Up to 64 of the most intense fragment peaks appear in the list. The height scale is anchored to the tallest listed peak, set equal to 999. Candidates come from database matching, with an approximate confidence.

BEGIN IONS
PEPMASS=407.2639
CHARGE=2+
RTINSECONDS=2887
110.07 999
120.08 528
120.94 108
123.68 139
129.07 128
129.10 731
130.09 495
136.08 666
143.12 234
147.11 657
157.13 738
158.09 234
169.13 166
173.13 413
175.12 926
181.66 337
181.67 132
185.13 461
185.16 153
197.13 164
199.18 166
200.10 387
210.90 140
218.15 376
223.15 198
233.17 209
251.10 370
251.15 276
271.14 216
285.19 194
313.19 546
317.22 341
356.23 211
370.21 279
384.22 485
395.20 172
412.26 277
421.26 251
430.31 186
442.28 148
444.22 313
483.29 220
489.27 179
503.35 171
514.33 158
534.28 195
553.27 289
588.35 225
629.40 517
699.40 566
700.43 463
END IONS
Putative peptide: LAGAALVAK
Estimated confidence: 99%
PTMs: none | Precursor error: +1.5 ppm | Intensity explained: 41% | Bonds covered: 7 of 8 | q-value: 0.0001 | Source protein: Uncharacterized protein Rv1278 (Rv1278, P9WM41) | Observed mass: 812.513 Da
Annotation:
a2: 157.13
y1-H2O: 129.10
y1: 147.11
b4: 313.19
y7: 629.40
y1-NH3: 130.09
b5: 384.22
y8: 700.43
b2: 185.13
int. AGA: 200.10
y2: 218.15
y3: 317.22
int. AGAA: 271.14
a5: 356.23
a4: 285.19
y4: 430.31

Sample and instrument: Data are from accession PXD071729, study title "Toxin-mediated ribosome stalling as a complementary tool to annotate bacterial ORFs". The sample analysed here came from Mycobacterium tuberculosis H37Rv. Enzymatic digestion was performed using trypsin. What were the spectra measured on? Orbitrap Eclipse.